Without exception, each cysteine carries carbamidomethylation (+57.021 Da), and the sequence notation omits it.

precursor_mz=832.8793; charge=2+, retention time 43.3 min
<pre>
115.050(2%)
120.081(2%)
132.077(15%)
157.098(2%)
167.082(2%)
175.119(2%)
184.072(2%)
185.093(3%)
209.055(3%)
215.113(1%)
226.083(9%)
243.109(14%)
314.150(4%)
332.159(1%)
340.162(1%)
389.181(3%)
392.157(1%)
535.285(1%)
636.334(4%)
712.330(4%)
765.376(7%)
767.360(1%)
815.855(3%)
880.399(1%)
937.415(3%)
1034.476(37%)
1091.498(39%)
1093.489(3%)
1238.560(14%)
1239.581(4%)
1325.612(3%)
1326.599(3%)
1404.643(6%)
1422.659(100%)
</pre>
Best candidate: NQPSFGPGDETSATTR [99%]
Modified residues: none
Molecular formula: C68H105N21O28
Error: +0.2 ppm
Explained intensity: 86%
Bonds covered: 11 of 15
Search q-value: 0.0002
Stretches of unproven order: N1-Q2, S12-T15
Interpreted peaks: F immonium = 120.081, int. PS-CO = 157.098, int. PS-H2O = 167.082, y1+ = 175.119, int. PS = 185.093, a2+ = 215.113, b2-NH3+ = 226.083, b2+ = 243.109, int. PSF-H2O = 314.150, int. PSF = 332.159, b3+ = 340.162, int. PSFG = 389.181, y5+ = 535.285, y6+ = 636.334, y7+ = 765.376, y8+ = 880.399, y9+ = 937.415, y10+ = 1034.476, y11+ = 1091.498, y12+ = 1238.560, y13+ = 1325.612, y14-H2O+ = 1404.643, y14+ = 1422.659

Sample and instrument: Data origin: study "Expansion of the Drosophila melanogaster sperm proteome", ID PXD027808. The material is from Drosophila melanogaster. Proteomic analysis of sperm isolated from seminal vesicles of Drosophila melanogaster males to expand the sperm proteome. Sperm came from 7-day-old virgin and mated males, about 300 males pooled per replicate, with two biological replicates per condition planned. Experimental condition: strain: w1118; material: sperm from seminal vesicles; time: 7 days old; medium: cornmeal medium. Protease for the digest: trypsin. Instrument: Q Exactive.